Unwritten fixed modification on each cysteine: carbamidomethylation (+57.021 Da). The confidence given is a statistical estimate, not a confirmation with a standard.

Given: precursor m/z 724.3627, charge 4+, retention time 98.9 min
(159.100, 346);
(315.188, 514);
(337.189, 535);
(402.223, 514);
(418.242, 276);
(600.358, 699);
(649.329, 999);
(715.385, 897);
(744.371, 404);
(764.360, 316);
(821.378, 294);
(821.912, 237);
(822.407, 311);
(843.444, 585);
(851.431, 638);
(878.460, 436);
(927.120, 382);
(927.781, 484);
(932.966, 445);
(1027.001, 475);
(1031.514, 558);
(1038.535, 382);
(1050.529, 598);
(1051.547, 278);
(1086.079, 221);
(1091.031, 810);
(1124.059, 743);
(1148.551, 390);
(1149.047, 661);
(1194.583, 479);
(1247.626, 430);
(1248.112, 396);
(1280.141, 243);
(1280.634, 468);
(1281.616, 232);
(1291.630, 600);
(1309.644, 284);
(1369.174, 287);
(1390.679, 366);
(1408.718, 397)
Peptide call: VYGSPQDGIPYLTHPLCHQDVVSVGR
P(correct): 0.99
Mods: only the fixed ones
Monoisotopic mass: 2893.4181 Da
Backbone bonds with an ion: 16 of 25
Protein: Probable thioesterase PNKD (Pnkd, Q69ZP3)
Observed mass: 2893.422 Da
Marked peaks:
(159.100, 346) <z1>;
(315.188, 514) <z3>;
(337.189, 535) <c3>;
(402.223, 514) <z4>;
(418.242, 276) <y4>;
(600.358, 699) <z6>;
(649.329, 999) <c6>;
(715.385, 897) <z7>;
(744.371, 404) <z13++>;
(764.360, 316) <c7>;
(821.378, 294) <c8>;
(821.912, 237) <c15++>;
(822.407, 311) <c15++ isotope>;
(843.444, 585) <z8>;
(851.431, 638) <z15++>;
(878.460, 436) <c16++>;
(927.120, 382) <z25+++>;
(927.781, 484) <?>;
(932.966, 445) <z16++>;
(1027.001, 475) <c18++>;
(1031.514, 558) <c10>;
(1038.535, 382) <?>;
(1050.529, 598) <?>;
(1051.547, 278) <?>;
(1086.079, 221) <?>;
(1091.031, 810) <c19++>;
(1124.059, 743) <z20++>;
(1148.551, 390) <c20++>;
(1149.047, 661) <c20++ isotope>;
(1194.583, 479) <c11>;
(1247.626, 430) <c22++>;
(1248.112, 396) <?>;
(1280.141, 243) <z23++>;
(1280.634, 468) <z23++ isotope>;
(1281.616, 232) <?>;
(1291.630, 600) <?>;
(1309.644, 284) <?>;
(1369.174, 287) <c25++>;
(1390.679, 366) <?>;
(1408.718, 397) <c13>

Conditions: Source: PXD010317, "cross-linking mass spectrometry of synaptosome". Sample species: Mus musculus. Cross-linking mass spectrometry with the MS-cleavable cross-linker DSSO was used to map protein-protein interactions and complex architecture in synaptosome and microsome fractions from mouse hippocampus and cerebellum. Each preparation was fractionated by strong cation exchange and the later, higher-charged fractions were analysed by LC-MS. The sample: run type: fraction series; strain: C57BL/6; material: cerebellum; extract: synaptosome fraction; treatment: DSSO cross-linking; fraction: SCX fraction 17. Enzyme used for proteolysis: trypsin. Spectra were recorded on LTQ Orbitrap Elite using ETD fragmentation.